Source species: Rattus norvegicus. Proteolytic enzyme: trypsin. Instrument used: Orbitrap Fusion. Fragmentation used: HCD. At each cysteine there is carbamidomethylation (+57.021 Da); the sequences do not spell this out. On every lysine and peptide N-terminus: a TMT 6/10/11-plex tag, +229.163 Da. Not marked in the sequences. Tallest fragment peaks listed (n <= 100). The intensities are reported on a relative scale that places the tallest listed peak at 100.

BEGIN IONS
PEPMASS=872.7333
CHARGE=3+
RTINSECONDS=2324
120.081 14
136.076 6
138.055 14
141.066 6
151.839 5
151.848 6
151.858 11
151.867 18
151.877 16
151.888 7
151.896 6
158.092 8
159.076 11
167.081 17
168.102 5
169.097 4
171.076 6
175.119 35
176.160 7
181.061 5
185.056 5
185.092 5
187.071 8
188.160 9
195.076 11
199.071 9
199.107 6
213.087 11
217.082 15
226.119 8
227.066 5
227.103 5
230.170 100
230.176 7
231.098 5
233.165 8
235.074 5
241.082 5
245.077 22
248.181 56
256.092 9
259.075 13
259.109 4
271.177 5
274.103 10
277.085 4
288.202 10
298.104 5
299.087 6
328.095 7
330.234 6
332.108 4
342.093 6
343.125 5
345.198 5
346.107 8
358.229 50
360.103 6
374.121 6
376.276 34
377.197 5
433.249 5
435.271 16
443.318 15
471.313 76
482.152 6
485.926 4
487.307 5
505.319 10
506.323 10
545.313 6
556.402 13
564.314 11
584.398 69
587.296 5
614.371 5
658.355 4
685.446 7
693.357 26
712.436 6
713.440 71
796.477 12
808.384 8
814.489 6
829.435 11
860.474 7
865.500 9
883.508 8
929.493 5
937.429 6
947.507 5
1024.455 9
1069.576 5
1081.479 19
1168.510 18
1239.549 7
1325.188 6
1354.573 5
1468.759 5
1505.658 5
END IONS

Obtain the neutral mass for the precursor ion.
Neutral mass: 2615.178 Da; formula: (m/z − 1.00728) × 3.

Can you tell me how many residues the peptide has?
Residue count: 21.

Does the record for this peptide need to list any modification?
Yes. Modification list: oxidation on M5.

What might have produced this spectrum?
  QIIEM[Oxidation]SADEDASGSEDEEFIR | very high

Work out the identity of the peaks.
175.119 y(1); 288.202 y(2); 435.271 y(3); 564.314 y(4); 693.357 y(5); 808.384 y(6); 937.429 y(7); 1024.455 y(8); 1081.479 y(9); 1168.510 y(10); 1239.549 y(11); 1354.573 y(12); 358.229 b(1); 471.313 b(2); 584.398 b(3); 713.440 b(4); 860.474 b(5); 947.507 b(6); 158.092 y(1)-NH3; 271.177 y(2)-NH3; 796.477 b(5)-CH4SO; 883.508 b(6)-CH4SO; 929.493 b(6)-H2O; 1069.576 b(8)-CH4SO; 330.234 a(1); 443.318 a(2); 556.402 a(3); 685.446 a(4); 141.066 internal SA-H2O; 159.076 internal SA; 187.071 internal AD; 199.071 internal SE-H2O; 217.082 internal SE; 227.066 internal DE-H2O; 235.074 internal M[Oxidation]S; 245.077 internal DE; 256.092 internal SAD-H2O; 259.075 internal EM[Oxidation]-H2O; 274.103 internal SAD; 277.085 internal EM[Oxidation]; 332.108 internal SED; 342.093 internal DED-H2O; 360.103 internal DED; 374.121 internal EDE; 120.081 F immonium; 230.170 cleaved tag

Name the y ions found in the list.
y1, y2, y3, y4, y5, y6, y7, y8, y9, y10, y11 and y12.